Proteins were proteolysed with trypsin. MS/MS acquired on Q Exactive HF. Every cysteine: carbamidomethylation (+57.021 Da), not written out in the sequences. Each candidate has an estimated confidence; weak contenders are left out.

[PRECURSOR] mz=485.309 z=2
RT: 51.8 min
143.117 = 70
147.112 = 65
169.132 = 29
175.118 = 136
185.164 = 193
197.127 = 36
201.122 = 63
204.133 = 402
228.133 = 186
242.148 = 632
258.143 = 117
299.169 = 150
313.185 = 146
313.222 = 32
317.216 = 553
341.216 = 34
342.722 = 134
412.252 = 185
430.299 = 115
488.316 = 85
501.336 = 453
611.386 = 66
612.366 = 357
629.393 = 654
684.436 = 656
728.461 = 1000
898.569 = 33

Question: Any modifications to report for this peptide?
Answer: The answer is no.

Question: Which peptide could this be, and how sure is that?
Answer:
1. AGIVQAIIGK (0.99)

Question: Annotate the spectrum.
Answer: 147.112 = y1, 204.133 = y2, 317.216 = y3, 430.299 = y4, 501.336 = y5, 629.393 = y6, 728.461 = y7, 898.569 = y9, 242.148 = b3, 341.216 = b4, 612.366 = y6-NH3, 313.222 = a4, 228.133 = int. VQ, 299.169 = int. VQA, 313.185 = int. QAI, 412.252 = int. IVQA